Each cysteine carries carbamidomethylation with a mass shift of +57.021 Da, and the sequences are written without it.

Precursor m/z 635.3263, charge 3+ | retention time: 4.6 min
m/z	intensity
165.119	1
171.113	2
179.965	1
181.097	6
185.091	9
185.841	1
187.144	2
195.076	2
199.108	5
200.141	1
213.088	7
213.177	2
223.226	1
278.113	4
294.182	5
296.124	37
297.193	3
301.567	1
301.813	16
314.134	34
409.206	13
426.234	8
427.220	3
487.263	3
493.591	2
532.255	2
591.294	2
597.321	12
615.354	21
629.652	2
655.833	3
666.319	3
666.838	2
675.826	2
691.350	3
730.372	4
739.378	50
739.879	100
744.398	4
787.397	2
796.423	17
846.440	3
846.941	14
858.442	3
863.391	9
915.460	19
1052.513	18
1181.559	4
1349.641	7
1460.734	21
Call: DPTLPAKEHGNEPSRGAK
P(correct): 99%
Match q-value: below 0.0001
Source protein: Uncharacterized protein (SMACR_05766, A0A8S8ZQQ4)
Protein positions: 104-121
Residues the ladder does not order: D1-P2, P5-K7, P13-K18
Fragment assignments: 615.35 y6, 744.40 y7, 858.44 y8, 915.46 y9, 1052.51 y10, 1181.56 y11, 591.29 y11 2+, 739.38 y14 2+, 846.44 y16 2+, 213.09 b2, 314.13 b3, 427.22 b4, 200.14 y2-H2O, 1460.73 y14-NH3, 730.37 y14-H2O 2+, 787.40 y15-NH3 2+, 195.08 b2-H2O, 296.12 b3-H2O, 409.21 b4-H2O, 185.09 a2, 629.65 parent-NH3 3+, 171.11 PT-CO internal, 181.10 PT-H2O internal, 199.11 PT internal, 297.19 PAK internal, 426.23 PAKE internal

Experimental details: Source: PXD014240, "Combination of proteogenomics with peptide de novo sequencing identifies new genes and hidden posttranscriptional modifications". This one is from Sordaria macrospora. Recorded for this sample: strain: R19027 (wild type); genotype: wild type; genome: PRJNA391581; material: mycelium; time: 7 days; medium: BMM liquid medium; method: trypsin digestion, pH 8. Digestion: trypsin.